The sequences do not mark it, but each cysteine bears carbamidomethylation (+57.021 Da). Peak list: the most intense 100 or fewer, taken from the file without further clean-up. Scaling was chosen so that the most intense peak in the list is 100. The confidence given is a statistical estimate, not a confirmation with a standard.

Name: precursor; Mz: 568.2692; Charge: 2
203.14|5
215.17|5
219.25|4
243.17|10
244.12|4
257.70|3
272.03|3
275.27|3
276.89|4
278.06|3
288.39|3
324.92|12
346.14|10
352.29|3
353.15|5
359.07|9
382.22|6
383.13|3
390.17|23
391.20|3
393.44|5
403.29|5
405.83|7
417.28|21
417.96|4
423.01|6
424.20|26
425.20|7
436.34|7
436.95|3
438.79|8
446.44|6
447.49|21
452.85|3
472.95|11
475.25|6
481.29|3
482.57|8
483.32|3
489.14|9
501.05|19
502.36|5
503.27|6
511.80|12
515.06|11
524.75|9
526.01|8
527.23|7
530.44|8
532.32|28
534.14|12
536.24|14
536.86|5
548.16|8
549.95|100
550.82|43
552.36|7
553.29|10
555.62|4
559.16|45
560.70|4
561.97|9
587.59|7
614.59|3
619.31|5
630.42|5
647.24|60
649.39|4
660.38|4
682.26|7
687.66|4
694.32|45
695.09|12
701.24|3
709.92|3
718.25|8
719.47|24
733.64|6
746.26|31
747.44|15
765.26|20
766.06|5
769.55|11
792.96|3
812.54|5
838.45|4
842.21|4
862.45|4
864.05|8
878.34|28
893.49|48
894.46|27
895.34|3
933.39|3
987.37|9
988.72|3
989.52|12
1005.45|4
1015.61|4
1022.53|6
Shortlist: {"IEM(+15.99)VDDAAQK": "confident"}
Modifications: oxidation on M3 | Elemental formula: C46H78N12O19S | Monoisotopic mass: 1134.5227 Da | Precursor error: +1.0 ppm | Bonds covered: 9 of 9 | Protein match: Bet v I/Major latex protein domain-containing protein (KP509_01G126000, A0A8T2VKQ7) | Location: 71-80 | Organism: Ceratopteris richardii
Fragment annotation: 215.17 is a2, 243.17 is b2, 275.27 is y2, 346.14 is y3, 390.17 is b3, 391.20 is b3 M+1, 417.28 is y4, 447.49 is y8++, 489.14 is b4, 511.80 is y9++, 532.32 is y5, 559.16 is precursor-H2O++, 647.24 is y6, 701.24 is b6-H2O, 719.47 is b6, 746.26 is y7, 747.44 is y7 M+1, 893.49 is y8, 894.46 is y8 M+1, 989.52 is b9, 1005.45 is y9-NH3, 1022.53 is y9

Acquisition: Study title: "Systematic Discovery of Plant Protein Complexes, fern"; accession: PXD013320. Organism of origin: Ceratopteris richardii. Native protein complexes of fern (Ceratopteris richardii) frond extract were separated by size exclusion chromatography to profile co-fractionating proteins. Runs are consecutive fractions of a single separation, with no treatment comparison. Sample details: run type: fraction series; material: frond extract; extract: native extract, size exclusion chromatography. Proteolytic enzyme: trypsin. For these measurements the instrument was Orbitrap Fusion. Fragment tolerance: 0.5 m/z.